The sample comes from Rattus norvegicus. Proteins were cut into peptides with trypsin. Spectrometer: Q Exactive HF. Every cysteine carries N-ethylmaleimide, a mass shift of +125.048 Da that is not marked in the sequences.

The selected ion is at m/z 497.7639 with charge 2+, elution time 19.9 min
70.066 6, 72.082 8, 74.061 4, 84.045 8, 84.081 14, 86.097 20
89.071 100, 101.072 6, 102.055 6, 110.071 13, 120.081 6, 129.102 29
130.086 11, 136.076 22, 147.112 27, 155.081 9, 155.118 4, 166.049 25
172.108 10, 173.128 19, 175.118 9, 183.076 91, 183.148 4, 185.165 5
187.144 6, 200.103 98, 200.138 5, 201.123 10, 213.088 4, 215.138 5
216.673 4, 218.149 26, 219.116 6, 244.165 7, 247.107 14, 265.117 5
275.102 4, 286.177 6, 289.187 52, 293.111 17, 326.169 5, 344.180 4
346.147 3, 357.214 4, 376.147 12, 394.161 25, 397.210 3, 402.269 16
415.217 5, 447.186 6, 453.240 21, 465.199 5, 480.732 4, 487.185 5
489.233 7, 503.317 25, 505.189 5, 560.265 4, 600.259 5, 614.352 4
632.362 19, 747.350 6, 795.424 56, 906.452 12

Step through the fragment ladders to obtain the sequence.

Precursor m/z = 497.7639, charge = 2+, neutral mass = 993.513 Da.

The y ions, taken from the C-terminus, build up from water plus a proton (19.018):
y1 147.112: +128.094 = K
y2 218.149: +71.037 = A
y3 289.187: +71.038 = A
y4 402.269: +113.082 = L/I
y5 503.317: +101.048 = T
y6 632.362: +129.045 = E
y7 795.424: +163.062 = Y
What is left from the last y ion to MH+: 199.10 = perhaps A + Q (order unknown)

Combined: {199.10}YETLAAK. These steps give only the mass of each gap. Each L may be isoleucine.

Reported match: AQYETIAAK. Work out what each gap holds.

Gap 199.10 -> AQ (199.096)
Peptide mass: 993.513 Da (calculated).

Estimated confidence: 99%
Peaks accounted for:
ion	m/z
imm T	74.061
imm E-H2O	84.045
imm K-NH3	84.081
imm L/I	86.097
imm Q	101.072
imm E	102.055
y1-H2O	129.102
y1-NH3	130.086
imm Y	136.076
y1	147.112
a2	172.108
b2-NH3	183.076
internal-TI-CO	187.144
b2	200.103
y2-H2O	200.138
y2-NH3	201.123
internal-TI	215.138
y2	218.149
internal-YE-CO	265.117
internal-YE-H2O	275.102
internal-TIA	286.177
y3	289.187
internal-YE	293.111
internal-ETI-H2O	326.169
internal-ETI	344.180
internal-TIAA	357.214
internal-YET-H2O	376.147
internal-YET	394.161
y4	402.269
internal-ETIA	415.217
y8-H2O(2+)	453.240
y5	503.317
y6-H2O	614.352
y6	632.362
y7	795.424
y8-NH3	906.452